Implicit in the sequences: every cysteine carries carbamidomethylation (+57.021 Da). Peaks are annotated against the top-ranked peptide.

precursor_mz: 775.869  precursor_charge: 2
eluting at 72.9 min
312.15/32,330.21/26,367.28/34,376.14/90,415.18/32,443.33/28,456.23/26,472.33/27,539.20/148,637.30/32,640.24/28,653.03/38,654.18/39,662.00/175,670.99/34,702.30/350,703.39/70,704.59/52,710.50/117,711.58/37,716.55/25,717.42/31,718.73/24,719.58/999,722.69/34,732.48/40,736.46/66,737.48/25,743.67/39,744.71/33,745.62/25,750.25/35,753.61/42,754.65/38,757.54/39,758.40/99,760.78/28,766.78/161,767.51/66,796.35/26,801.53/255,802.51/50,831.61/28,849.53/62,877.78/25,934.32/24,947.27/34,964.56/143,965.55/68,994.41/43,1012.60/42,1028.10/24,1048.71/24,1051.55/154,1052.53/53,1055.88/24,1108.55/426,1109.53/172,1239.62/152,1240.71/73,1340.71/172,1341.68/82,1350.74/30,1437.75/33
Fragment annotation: 719.58 = y12++; 1108.55 = y9; 702.30 = y5; 801.53 = y6; 662.00 = y11-H2O++; 1109.53 = y9 iso1; 1340.71 = y11; 766.78 = prec-H2O++; 1051.55 = y8; 1239.62 = y10; 539.20 = y4; 964.56 = y7; 710.50 = y12-H2O++; 376.14 = y3; 1341.68 = y11 iso1; 1240.71 = y10 iso1; 703.39 = y5 iso1; 965.55 = y7 iso1; 849.53 = b8; 1052.53 = y8 iso1; 802.51 = y6 iso1; 994.41 = b9-H2O; 1012.60 = b9; 732.48 = b7-H2O; 750.25 = b7; 670.99 = y11++; 1437.75 = y12; 312.15 = b3; 415.18 = a4; 831.61 = b8-H2O; 443.33 = b4; 472.33 = a5
Top candidate: IPTMGSYVYYSNR
Match confidence: secure
PTMs: none | Bond coverage: 10 of 12 | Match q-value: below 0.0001 | Order taken from the database: S11-R13

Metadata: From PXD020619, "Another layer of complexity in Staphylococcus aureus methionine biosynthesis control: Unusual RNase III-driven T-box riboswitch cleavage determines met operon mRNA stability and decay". The sample was sourced from Staphylococcus aureus subsp. aureus str. Newman. Conditions of this sample: strain: Newman; material: cells; medium: chemically defined medium without methionine; treatment: methionine addition after methionine deprivation; dose: 10 mM methionine; time: 60 min after methionine addition; method: Orbitrap Elite, label-free. Enzymatic digestion was performed using trypsin. Fragmentation was done with CID. Fragment m/z values are accurate only to about 0.5.